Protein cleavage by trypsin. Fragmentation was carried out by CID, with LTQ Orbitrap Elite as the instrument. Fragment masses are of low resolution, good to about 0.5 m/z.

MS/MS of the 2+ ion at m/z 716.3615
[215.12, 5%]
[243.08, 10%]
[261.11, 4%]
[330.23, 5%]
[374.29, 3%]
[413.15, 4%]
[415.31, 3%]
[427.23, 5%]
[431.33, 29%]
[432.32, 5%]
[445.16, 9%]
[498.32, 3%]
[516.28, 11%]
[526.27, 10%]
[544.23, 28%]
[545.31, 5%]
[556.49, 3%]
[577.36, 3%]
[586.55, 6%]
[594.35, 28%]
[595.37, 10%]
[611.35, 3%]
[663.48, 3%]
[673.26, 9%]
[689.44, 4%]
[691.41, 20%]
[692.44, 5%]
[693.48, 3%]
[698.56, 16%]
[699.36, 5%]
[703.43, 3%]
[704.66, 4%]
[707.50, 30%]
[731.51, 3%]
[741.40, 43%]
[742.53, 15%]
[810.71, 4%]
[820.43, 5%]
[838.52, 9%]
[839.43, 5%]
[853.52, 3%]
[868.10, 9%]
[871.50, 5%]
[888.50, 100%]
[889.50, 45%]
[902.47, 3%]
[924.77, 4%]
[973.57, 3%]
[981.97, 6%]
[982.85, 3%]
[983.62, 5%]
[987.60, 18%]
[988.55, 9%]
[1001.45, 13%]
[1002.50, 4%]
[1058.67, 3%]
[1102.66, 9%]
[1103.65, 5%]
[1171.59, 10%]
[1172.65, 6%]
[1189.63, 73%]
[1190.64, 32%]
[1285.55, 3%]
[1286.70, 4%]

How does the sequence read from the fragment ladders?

Precursor record: m/z 716.3615 | charge 2+ | neutral mass 1430.708 Da.

In the y series, reading runs from the C-terminus and begins at water plus a proton (19.018):
y2 261.11: +242.09 = possibly E + L/I, or K/Q + N
y3 374.29: +113.18 = L/I
y4 431.33: +57.04 = G
y5 594.35: +163.02 = Y
y6 741.40: +147.05 = F
y7 888.50: +147.10 = F
y8 987.60: +99.10 = V
y9 1102.66: +115.06 = D
y10 1189.63: +86.97 = S
From the final y ion to the full peptide (MH+): 242.09 = possibly E + L/I, or K/Q + N

b series | from N-terminus | start H+ (1.007):
b2 243.08: +242.07 = possibly E + L/I, or K/Q + N
b3 330.23: +87.15 = S
b4 445.16: +114.93 = D
b5 544.23: +99.07 = V
b6 691.41: +147.18 = F
b7 838.52: +147.11 = F
b8 1001.45: +162.93 = Y
b10 1171.59: +170.14 = possibly A + V, or G + L/I
b11 1285.55: +113.96 = N
Subtracting water and the last b ion from MH+: 128.16 = K/Q

Result: {242.07}SDVFFYGLN(K/Q), incomplete where a mass is shown. L = Leu or Ile.

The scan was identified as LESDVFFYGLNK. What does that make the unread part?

242.07 Da is LE, whose residues add up to 242.127.
The whole peptide comes to 1430.708 Da, against 1430.708 measured.

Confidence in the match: very strong, 99%
Interpreted peaks: 215.12 -> a2 | 243.08 -> b2 | 261.11 -> y2 | 330.23 -> b3 | 374.29 -> y3 | 427.23 -> b4-H2O | 431.33 -> y4 | 432.32 -> y4 isotope | 445.16 -> b4 | 516.28 -> a5 | 526.27 -> b5-H2O | 544.23 -> b5 | 545.31 -> b5 isotope | 577.36 -> y5-NH3 | 594.35 -> y5 | 673.26 -> b6-H2O | 691.41 -> b6 | 692.44 -> b6 isotope | 707.50 -> precursor-H2O^2 | 741.40 -> y6 | 742.53 -> y6 isotope | 820.43 -> b7-H2O | 838.52 -> b7 | 839.43 -> b7 isotope | 871.50 -> y7-NH3 | 888.50 -> y7 | 889.50 -> y7 isotope | 973.57 -> a8 | 983.62 -> b8-H2O | 987.60 -> y8 | 988.55 -> y8 isotope | 1001.45 -> b8 | 1002.50 -> b8 isotope | 1102.66 -> y9 | 1103.65 -> y9 isotope | 1171.59 -> b10 | 1189.63 -> y10 | 1190.64 -> y10 isotope | 1285.55 -> b11